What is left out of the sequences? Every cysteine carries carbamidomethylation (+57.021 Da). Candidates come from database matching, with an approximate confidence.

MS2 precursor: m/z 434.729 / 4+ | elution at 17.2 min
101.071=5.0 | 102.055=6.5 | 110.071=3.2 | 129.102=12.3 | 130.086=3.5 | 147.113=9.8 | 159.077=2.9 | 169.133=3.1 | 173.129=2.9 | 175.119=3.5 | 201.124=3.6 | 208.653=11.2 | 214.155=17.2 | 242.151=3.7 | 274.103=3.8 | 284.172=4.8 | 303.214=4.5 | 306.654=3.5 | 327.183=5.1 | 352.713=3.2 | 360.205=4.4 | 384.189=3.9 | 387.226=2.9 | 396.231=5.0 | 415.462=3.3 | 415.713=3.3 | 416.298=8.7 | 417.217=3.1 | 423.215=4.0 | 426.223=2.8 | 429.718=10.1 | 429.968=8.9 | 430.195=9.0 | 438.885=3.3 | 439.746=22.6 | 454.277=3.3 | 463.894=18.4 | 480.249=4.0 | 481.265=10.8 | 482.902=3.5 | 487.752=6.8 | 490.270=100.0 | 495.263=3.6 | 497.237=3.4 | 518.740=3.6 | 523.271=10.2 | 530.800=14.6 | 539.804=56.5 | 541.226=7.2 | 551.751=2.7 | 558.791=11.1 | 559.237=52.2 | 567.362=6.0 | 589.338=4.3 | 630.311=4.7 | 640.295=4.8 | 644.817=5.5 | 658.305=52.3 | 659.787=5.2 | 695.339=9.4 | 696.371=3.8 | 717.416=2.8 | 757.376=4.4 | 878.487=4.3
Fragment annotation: 147.113 y1+ | 284.172 y2+ | 454.277 y4+ | 567.362 y5+ | 352.713 y6++ | 396.231 y7++ | 878.487 y8+ | 439.746 y8++ | 490.270 y9++ | 327.183 y9+++ | 539.804 y10++ | 360.205 y10+++ | 589.338 y11++ | 430.195 b4+ | 559.237 b5+ | 658.305 b6+ | 757.376 b7+ | 429.718 b8++ | 129.102 y1-H2O+ | 130.086 y1-NH3+ | 387.226 y7-H2O++ | 481.265 y9-H2O++ | 530.800 y10-H2O++ | 541.226 b5-H2O+ | 640.295 b6-H2O+ | 630.311 a6+ | 173.129 int. VT-CO | 201.124 int. VT | 102.055 imm E | 110.071 imm H
Potential peptides:
- KGEDEVVTSSHLAVHK 99%
Calculated monoisotopic mass: 1734.8901 Da
Matched intensity: 69%
Backbone bonds with an ion: 11 of 15
Protein: Titin (TTN, Q8WZ42)
Position in protein: 19861-19876
Species: Homo sapiens
Observed mass: 1734.887 Da

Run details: The sample analysed here came from Homo sapiens. Conditions of this sample: clinical group: histologically normal; time: adult; material: heart; extract: SDS-PAGE gel protein fractionation; method: gel fractionation, LTQ Orbitrap Velos; fraction: 03. Peptides were generated by digestion with trypsin. Fragmentation by HCD.